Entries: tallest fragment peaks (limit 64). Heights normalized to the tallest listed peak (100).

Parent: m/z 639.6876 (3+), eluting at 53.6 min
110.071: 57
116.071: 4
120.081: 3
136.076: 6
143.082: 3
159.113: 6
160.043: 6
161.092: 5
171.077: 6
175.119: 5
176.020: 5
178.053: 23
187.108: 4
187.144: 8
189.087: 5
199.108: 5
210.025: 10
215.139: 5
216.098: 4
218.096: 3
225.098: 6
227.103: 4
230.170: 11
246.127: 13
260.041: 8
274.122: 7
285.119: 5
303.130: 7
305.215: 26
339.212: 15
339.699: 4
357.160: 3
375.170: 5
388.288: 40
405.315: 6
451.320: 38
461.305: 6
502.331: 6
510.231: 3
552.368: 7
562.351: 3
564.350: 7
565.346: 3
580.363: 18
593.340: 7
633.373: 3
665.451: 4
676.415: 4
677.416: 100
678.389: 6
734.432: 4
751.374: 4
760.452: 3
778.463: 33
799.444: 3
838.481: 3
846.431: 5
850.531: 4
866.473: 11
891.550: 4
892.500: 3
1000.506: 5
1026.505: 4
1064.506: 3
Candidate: STNMK[+304.2071]C[+57.0215]LTPEK[+304.2071]
Estimated confidence: 99%
Mass error: +2.8 ppm
Peak annotations: 451.320 (y(1)), 580.363 (y(2)), 677.416 (y(3)), 339.212 (y(3)^2+), 778.463 (y(4)), 891.550 (y(5)), 189.087 (b(2)), 303.130 (b(3)), 866.473 (b(5)), 1026.505 (b(6)), 562.351 (y(2)-18), 760.452 (y(4)-18), 799.444 (y(8)-17^2+), 171.077 (b(2)-18), 285.119 (b(3)-18), 161.092 (a(2)), 838.481 (a(5)), 187.144 (LT-28 internal), 199.108 (TP internal), 215.139 (LT internal), 216.098 (TN internal), 227.103 (PE internal), 246.127 (C[+57.0215]L-28 internal), 274.122 (C[+57.0215]L internal), 357.160 (C[+57.0215]LT-18 internal), 375.170 (C[+57.0215]LT internal), 564.350 (MK[+304.2071] internal), 565.346 (K[+304.2071]C[+57.0215]-28 internal), 593.340 (K[+304.2071]C[+57.0215] internal), 678.389 (NMK[+304.2071] internal), 305.215 (whole tag)

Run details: The study covers Acyrthosiphon pisum and Mus musculus. Sample details: material: tissue membrane protein fraction (pooled TMT mix of six tissues); tmt channels: kidney, heart, brain, liver, brown adipose tissue, white adipose tissue (2 replicates each), tissue mixture; extract: SDC-ACE enriched de-palmitoylated peptides; method: TMTpro labelling, high pH RP fractionation, Orbitrap Exploris 480, HCD; fraction: high pH fraction 05. Digestion: trypsin. Ions fragmented via HCD.